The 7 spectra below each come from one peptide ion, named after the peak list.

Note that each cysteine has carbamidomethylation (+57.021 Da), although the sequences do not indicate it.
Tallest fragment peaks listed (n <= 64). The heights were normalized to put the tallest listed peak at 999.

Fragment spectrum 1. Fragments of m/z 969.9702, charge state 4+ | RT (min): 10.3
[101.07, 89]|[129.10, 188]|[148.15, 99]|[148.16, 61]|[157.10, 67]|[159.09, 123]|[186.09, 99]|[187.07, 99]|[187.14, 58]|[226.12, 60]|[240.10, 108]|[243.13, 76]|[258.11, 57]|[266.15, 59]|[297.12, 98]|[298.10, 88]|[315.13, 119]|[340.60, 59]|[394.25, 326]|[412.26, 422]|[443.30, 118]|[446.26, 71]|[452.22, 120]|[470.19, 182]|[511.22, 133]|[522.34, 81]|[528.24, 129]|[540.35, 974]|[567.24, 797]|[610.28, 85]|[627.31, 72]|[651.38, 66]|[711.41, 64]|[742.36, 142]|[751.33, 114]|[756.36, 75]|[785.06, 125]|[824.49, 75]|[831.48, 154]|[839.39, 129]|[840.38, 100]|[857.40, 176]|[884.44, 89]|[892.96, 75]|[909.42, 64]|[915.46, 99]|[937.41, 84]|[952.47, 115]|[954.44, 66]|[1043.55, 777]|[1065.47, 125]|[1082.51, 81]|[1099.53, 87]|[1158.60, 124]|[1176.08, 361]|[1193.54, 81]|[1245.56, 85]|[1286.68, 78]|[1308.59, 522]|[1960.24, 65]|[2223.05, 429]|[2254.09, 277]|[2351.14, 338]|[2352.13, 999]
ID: VGANGEVETLEQGELPPQEDPSWQKDPDYQPPAKK
Match probability: 90%
Matched intensity: 64%; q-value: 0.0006; Observed mass: 3875.852 Da; Residues whose order the peaks leave open: V1-G2, A3-E6, L10-E11, Q12-L15, P17-D20, P21-Q24, K25-D26, P27-D28, Y29-Q30, P32-K35
Fragment assignments: y4 (443.30); y5 (540.35); y7 (831.48); y9 (1043.55); y11 (1286.68); y15^2 (892.96); y19 (2254.09); y20 (2351.14); y20^2 (1176.08); b2 (157.10); b6 (528.24); b7 (627.31); b8 (756.36); b9 (857.40); b11 (1099.53); y6-NH3 (651.38); y15-NH3^2 (884.44); b6-NH3 (511.22); b7-NH3 (610.28); b9-H2O (839.39); b9-NH3 (840.38); b10-H2O (952.47); b11-NH3 (1082.51); a2 (129.10); int. AN (186.09); int. GE (187.07); int. PQ (226.12); int. EQ-H2O (240.10); int. LE (243.13); int. EQ (258.11); int. PPA (266.15); int. EQG-H2O (297.12); int. EQG (315.13); int. PPAK (394.25); int. PPQE (452.22); int. PQED (470.19); int. PPQED (567.24); int. PSWQKD (742.36); Imm-Q (101.07); Imm-W (159.09)

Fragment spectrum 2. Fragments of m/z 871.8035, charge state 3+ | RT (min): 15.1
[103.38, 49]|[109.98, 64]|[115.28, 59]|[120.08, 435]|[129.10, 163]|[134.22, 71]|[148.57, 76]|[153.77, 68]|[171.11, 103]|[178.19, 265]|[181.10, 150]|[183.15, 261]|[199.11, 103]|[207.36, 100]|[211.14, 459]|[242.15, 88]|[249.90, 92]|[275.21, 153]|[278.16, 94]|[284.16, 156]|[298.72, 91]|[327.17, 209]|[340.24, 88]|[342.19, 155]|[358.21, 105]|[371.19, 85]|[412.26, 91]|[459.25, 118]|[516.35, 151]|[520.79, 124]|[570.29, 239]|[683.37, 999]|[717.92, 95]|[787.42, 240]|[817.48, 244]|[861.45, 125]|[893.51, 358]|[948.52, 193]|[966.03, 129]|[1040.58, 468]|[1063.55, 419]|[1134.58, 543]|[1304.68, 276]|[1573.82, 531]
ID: LPVSSAQPLFPTAGLADMTAELQKK
Match probability: 90%
Matched intensity: 79%; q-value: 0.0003; Observed mass: 2612.389 Da; Residues whose order the peaks leave open: L1-P2, V3-Q7, P8-L9, P11-A13, G14-L15, T19-E21, L22-Q23
Fragment assignments: y2 (275.21); y4 (516.35); y7 (817.48); y8 (948.52); y9 (1063.55); y10 (1134.58); y12 (1304.68); y15 (1573.82); y15^2 (787.42); y18^2 (966.03); b2 (211.14); b7 (683.37); b9 (893.51); b10 (1040.58); y1-H2O (129.10); a2 (183.15); int. GL (171.11); int. PT-H2O (181.10); int. PT (199.11); int. PVS (284.16); int. PTAG (327.17); int. PLF (358.21); int. ELQ (371.19); int. PVSSAQ (570.29); Imm-F (120.08)

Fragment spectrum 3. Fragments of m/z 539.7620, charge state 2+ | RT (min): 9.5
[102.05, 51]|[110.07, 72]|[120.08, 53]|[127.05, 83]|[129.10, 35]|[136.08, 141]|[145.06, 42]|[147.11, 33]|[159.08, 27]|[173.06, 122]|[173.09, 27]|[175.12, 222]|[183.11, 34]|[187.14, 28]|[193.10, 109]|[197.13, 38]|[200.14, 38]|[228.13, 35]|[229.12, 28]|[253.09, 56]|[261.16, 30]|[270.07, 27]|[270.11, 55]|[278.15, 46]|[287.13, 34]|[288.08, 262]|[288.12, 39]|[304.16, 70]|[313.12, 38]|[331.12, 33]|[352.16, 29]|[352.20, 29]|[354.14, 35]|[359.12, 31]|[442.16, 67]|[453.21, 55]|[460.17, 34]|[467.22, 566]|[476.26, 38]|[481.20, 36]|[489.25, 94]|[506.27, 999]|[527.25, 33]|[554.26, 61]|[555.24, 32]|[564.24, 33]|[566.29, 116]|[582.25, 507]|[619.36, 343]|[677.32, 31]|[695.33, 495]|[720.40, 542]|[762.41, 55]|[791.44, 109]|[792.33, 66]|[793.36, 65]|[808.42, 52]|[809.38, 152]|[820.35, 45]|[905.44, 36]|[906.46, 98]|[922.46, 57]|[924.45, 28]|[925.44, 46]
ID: GDDATLPSFR
Match probability: 99%
Matched intensity: 45%; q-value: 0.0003; Observed mass: 1077.509 Da; Residues whose order the peaks leave open: G1-D2, P7-F9
Fragment assignments: y1 (175.12); y4 (506.27); y5 (619.36); y6 (720.40); y7 (791.44); b2 (173.06); b3 (288.08); b4 (359.12); b5 (460.17); y4-NH3 (489.25); b3-H2O (270.07); b5-H2O (442.16); b6-H2O (555.24); a2 (145.06); a4 (331.12); int. AT (173.09); int. DAT-H2O (270.11); int. DAT (288.12); Imm-F (120.08)

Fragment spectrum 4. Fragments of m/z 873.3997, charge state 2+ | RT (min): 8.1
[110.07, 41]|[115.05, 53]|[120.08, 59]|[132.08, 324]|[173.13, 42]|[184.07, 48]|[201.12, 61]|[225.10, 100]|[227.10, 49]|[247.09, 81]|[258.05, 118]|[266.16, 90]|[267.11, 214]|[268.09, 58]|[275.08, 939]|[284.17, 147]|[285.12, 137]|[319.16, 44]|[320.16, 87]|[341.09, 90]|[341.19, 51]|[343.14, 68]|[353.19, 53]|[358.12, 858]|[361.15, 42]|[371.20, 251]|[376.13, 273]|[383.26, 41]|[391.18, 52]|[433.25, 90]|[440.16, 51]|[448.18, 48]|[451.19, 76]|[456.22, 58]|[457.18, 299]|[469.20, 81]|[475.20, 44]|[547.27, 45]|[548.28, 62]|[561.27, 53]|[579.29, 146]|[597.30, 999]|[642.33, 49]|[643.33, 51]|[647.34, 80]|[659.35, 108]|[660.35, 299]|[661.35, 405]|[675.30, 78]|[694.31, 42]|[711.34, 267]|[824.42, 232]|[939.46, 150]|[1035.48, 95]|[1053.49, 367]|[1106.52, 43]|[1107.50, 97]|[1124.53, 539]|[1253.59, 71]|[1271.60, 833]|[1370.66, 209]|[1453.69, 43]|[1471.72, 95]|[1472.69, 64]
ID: NCTVFANDLNPESHK
Match probability: 99%
Matched intensity: 74%; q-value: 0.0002; Observed mass: 1744.785 Da; Residues whose order the peaks leave open: N1-C2, P11-E12, H14-K15
Fragment assignments: y2 (284.17); y3 (371.20); y5 (597.30); y6 (711.34); y7 (824.42); y8 (939.46); y9 (1053.49); y10 (1124.53); y11 (1271.60); y12 (1370.66); y13 (1471.72); b2 (275.08); b3 (376.13); b4 (475.20); y2-H2O (266.16); y3-H2O (353.19); y5-H2O (579.29); y6-NH3 (694.31); y9-H2O (1035.48); y10-H2O (1106.52); y10-NH3 (1107.50); y11-H2O (1253.59); y13-H2O (1453.69); b2-NH3 (258.05); b3-H2O (358.12); b4-H2O (457.18); a2 (247.09); int. TV-CO (173.13); int. TV (201.12); int. SH (225.10); int. PE (227.10); int. CTV-H2O (343.14); int. CTV (361.15); int. FAND (448.18); int. PESH (451.19); Imm-H (110.07); Imm-F (120.08)

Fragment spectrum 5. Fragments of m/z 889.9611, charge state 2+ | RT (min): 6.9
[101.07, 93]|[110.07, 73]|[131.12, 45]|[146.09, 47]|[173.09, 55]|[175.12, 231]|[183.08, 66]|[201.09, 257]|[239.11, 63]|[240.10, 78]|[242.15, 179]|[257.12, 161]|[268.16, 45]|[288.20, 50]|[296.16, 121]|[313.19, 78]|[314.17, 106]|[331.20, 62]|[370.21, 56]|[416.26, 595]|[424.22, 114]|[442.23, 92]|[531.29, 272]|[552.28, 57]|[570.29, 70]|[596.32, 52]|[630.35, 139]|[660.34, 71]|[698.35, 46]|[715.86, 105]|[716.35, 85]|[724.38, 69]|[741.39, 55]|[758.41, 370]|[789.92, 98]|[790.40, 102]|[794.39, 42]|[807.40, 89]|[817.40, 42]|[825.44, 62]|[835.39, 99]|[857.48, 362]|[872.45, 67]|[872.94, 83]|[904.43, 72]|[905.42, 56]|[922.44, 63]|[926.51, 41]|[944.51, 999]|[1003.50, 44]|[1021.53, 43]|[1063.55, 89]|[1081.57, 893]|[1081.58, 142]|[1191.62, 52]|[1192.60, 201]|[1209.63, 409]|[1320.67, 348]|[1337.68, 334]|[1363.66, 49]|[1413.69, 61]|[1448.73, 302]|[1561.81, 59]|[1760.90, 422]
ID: EALQQQHSVQVDQLR
Match probability: 99%
Matched intensity: 82%; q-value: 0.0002; Observed mass: 1777.908 Da; Residues whose order the peaks leave open: none
Fragment assignments: y1 (175.12); y2 (288.20); y3 (416.26); y4 (531.29); y5 (630.35); y6 (758.41); y7 (857.48); y8 (944.51); y9 (1081.57); y10 (1209.63); y11 (1337.68); y13^2 (789.92); y14^2 (825.44); b2 (201.09); b3 (314.17); b4 (442.23); b5 (570.29); b6 (698.35); b8 (922.44); b12 (1363.66); y6-NH3 (741.39); y8-H2O (926.51); y9-H2O (1063.55); y10-H2O (1191.62); y10-NH3 (1192.60); y10-H2O^2 (596.32); y11-NH3 (1320.67); y11-H2O^2 (660.34); y12-NH3 (1448.73); y12-H2O^2 (724.38); y13-NH3 (1561.81); b2-H2O (183.08); b3-H2O (296.16); b4-H2O (424.22); b5-H2O (552.28); b8-H2O (904.43); b8-NH3 (905.42); b14-NH3^2 (794.39); a2 (173.09); int. LQ (242.15); int. QQ (257.12); int. ALQ (313.19); int. LQQ (370.21); Imm-Q (101.07); Imm-H (110.07)

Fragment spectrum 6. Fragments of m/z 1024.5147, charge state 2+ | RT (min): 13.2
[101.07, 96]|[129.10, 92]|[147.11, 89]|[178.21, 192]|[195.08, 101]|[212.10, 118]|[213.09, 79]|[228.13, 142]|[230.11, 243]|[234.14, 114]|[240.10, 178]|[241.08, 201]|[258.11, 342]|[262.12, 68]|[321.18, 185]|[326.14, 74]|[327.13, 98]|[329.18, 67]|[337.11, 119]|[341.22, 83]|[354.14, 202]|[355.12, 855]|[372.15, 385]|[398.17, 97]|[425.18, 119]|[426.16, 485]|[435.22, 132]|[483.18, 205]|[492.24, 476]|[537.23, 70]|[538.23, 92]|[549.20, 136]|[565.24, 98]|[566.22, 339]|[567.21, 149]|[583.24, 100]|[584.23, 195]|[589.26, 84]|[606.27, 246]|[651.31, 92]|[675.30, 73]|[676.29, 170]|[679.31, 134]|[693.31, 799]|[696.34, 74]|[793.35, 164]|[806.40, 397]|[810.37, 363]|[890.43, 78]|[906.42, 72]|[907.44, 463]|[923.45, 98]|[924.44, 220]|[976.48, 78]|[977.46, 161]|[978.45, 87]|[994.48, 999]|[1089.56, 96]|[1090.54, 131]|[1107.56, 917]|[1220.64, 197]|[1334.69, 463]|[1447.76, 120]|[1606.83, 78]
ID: QENAGTLNILSTLSNGNSSK
Match probability: 99%
Matched intensity: 82%; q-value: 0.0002; Observed mass: 2047.015 Da; Residues whose order the peaks leave open: Q1-E2, A4-T6
Fragment assignments: y1 (147.11); y2 (234.14); y3 (321.18); y4 (435.22); y5 (492.24); y6 (606.27); y7 (693.31); y8 (806.40); y9 (907.44); y10 (994.48); y11 (1107.56); y12 (1220.64); y13 (1334.69); y14 (1447.76); b2 (258.11); b3 (372.15); y1-H2O (129.10); y6-NH3 (589.26); y7-H2O (675.30); y7-NH3 (676.29); y9-NH3 (890.43); y10-H2O (976.48); y10-NH3 (977.46); y11-H2O (1089.56); y11-NH3 (1090.54); b2-H2O (240.10); b2-NH3 (241.08); b3-H2O (354.14); b3-NH3 (355.12); b4-H2O (425.18); b4-NH3 (426.16); b5-NH3 (483.18); b6-H2O (583.24); b6-NH3 (584.23); b7-H2O (696.34); b8-H2O (810.37); b9-H2O (923.45); b9-NH3 (924.44); a1 (101.07); a2 (230.11); int. LN (228.13); int. TLN (329.18); int. LNI (341.22)

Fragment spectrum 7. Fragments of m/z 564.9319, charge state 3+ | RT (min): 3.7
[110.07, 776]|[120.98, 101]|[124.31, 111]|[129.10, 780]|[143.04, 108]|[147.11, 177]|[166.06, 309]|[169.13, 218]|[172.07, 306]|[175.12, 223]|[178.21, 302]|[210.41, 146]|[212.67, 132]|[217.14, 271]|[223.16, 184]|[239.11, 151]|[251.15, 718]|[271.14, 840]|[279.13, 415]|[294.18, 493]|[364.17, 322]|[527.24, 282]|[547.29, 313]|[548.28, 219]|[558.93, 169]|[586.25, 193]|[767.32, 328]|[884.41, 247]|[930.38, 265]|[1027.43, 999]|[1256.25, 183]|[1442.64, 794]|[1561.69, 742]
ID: IHTGEKPYGCSVCGK
Match probability: 90%
Matched intensity: 57%; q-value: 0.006; Observed mass: 1691.774 Da; Residues whose order the peaks leave open: T3-K6, G9-V12, C13-G14
Fragment assignments: y1 (147.11); y3 (364.17); y7 (767.32); y8 (930.38); y9 (1027.43); y13 (1442.64); y14^3 (527.24); b2 (251.15); y1-H2O (129.10); y14-H2O (1561.69); a2 (223.16); precursor-H2O^3 (558.93); int. HT (239.11); Imm-H (110.07)

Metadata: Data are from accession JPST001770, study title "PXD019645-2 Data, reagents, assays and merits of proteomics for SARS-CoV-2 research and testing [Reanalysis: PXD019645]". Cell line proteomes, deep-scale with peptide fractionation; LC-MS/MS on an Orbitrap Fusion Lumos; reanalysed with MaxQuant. The proteins had been digested by trypsin. Spectrometer: Orbitrap Fusion Lumos.